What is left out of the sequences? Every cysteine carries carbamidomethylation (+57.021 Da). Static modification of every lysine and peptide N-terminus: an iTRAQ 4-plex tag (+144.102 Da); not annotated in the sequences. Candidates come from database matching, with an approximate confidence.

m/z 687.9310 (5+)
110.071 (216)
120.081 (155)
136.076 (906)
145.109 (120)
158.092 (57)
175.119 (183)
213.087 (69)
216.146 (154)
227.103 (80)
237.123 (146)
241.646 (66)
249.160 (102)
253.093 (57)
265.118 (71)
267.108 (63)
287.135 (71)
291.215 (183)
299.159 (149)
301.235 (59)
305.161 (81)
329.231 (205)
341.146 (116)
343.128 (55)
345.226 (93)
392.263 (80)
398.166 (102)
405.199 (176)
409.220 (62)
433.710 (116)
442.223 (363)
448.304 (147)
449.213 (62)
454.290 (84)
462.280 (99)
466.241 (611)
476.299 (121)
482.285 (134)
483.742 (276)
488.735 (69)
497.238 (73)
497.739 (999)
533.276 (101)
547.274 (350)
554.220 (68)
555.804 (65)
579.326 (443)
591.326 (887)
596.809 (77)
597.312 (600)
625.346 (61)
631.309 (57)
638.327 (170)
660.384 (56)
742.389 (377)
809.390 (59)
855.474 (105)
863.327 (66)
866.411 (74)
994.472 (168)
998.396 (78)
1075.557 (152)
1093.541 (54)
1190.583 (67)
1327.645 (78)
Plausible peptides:
1. SLHDPDGQVVTYVSEAHEHDGYLYLGSFR (99%)
Mods: only the fixed ones | Chemical formula: C151[13C]3H223N40[15N]O49 | Theoretical neutral mass: 3434.6289 Da | Cleavages seen: 17 of 28 | Protein: Adipocyte plasma membrane-associated protein (Apmap, Q9D7N9) | Residues: 375-403 | Precursor neutral mass: 3434.619 Da
Fragment annotation: 110.071 (immonium H) | 120.081 (immonium F) | 136.076 (immonium Y) | 145.109 (cleaved tag) | 158.092 (y1-NH3+) | 175.119 (y1+) | 213.087 (int(DP)) | 237.123 (int(TY-CO)) | 241.646 (b3++) | 253.093 (int(HD)) | 265.118 (int(TY)) | 267.108 (int(HE)) | 299.159 (b4++) | 305.161 (y2-NH3+) | 345.226 (b2+) | 398.166 (int(PDGQ)) | 405.199 (b6++) | 409.220 (y3+) | 433.710 (b7++) | 449.213 (y4-NH3+) | 454.290 (a3+) | 466.241 (y4+) | 482.285 (b3+) | 488.735 (b8-H2O++) | 497.238 (int(GYLY)) | 497.739 (b8++) | 547.274 (b9++) | 579.326 (y5+) | 596.809 (b10++) | 597.312 (b4+) | 638.327 (b11-H2O++) | 742.389 (y6+) | 809.390 (b6+) | 855.474 (y7+) | 866.411 (b7+) | 994.472 (b8+) | 1075.557 (y9+) | 1093.541 (b9+) | 1190.583 (y10+) | 1327.645 (y11+)

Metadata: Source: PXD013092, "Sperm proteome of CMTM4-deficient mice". The sample originates from Mus musculus. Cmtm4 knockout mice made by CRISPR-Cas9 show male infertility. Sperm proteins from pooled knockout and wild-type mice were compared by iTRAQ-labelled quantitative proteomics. The peptides result from digestion with trypsin. The instrument was Q Exactive.